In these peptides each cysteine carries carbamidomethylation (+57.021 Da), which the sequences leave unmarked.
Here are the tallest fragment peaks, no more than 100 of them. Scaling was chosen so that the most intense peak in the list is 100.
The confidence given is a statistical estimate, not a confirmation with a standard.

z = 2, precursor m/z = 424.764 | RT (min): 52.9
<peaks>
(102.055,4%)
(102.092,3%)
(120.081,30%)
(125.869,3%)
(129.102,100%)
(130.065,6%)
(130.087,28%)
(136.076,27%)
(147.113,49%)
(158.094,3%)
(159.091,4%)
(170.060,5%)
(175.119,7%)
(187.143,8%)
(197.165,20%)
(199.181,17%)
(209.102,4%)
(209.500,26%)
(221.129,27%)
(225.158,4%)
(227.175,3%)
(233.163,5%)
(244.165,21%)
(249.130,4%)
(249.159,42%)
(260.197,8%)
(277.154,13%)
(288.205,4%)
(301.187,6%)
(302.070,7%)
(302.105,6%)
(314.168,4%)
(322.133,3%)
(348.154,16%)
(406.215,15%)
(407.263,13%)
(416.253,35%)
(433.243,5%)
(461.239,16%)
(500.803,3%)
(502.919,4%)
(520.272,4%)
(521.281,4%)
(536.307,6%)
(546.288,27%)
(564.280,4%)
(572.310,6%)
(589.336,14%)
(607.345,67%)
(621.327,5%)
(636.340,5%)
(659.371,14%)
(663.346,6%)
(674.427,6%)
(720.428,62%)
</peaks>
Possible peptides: {"KLAEFLK": 0.99}
Modifications: none; Chemical formula: C41H69N9O10; Cleavages seen: 6 of 6; Neutral mass: 847.513 Da; Order not fixed by the main ion series: none
Identified fragments:
102.06	imm E
120.08	imm F
129.10	y1-H2O
130.09	y1-NH3
147.11	y1
225.16	b2-NH3
260.20	y2
314.17	internal LAE
348.15	internal AEF
407.26	y3
416.25	precursor-NH3++
461.24	internal LAEF
536.31	y4
572.31	b5-NH3
589.34	b5
607.35	y5
720.43	y6

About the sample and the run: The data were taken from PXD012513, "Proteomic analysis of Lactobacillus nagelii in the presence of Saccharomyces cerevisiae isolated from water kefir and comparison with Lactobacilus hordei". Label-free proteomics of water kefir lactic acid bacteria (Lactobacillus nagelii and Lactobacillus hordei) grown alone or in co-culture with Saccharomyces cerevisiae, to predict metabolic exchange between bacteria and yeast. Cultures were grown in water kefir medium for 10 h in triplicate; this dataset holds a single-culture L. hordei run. Conditions of this sample: organism: Liquorilactobacillus hordei; strain: TMW 1.1822; material: whole culture cells; treatment: none (single culture); time: 10 hour; medium: water kefir medium. The peptides come from proteins digested with trypsin. Instrument: Q Exactive HF (fragmentation by HCD).